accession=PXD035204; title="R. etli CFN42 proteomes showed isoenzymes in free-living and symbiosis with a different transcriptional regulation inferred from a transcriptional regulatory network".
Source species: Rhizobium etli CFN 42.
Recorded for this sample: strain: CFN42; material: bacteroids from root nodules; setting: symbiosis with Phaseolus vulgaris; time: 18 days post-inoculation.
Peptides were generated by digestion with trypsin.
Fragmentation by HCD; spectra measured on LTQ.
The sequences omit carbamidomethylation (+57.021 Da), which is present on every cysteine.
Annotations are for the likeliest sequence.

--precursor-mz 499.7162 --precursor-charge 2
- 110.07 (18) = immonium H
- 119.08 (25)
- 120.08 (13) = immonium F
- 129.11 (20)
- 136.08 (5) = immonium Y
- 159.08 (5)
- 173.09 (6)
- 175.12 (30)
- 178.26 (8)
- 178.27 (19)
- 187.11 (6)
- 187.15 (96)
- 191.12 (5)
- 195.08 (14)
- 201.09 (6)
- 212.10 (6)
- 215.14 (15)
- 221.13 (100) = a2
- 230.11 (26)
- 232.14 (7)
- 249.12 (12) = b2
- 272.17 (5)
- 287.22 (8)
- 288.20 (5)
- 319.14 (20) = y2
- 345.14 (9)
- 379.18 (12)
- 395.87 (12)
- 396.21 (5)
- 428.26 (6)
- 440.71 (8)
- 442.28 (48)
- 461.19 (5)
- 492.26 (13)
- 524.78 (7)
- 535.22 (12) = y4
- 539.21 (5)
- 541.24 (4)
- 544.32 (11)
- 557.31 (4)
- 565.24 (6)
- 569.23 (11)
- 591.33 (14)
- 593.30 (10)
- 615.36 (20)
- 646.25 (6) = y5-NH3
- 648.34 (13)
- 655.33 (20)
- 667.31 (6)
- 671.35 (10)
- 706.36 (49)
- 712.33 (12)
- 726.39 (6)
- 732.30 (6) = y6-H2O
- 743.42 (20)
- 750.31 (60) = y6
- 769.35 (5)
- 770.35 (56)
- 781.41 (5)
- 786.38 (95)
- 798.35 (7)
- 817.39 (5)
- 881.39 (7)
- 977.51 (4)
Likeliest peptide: TFSQSEHY
Certainty: likely, 80%
Could also be: none in contention
Observed mass: 997.418 Da
Apparently also in the isolation window: TQDYIM(ox)GR, 2+, precursor 500.23. Ions: 175.12 (y1) | 230.11 (b2) | 232.14 (y2) | 345.14 (b3) | 379.18 (y3) | 492.26 (y4) | 655.33 (y5) | 770.35 (y6)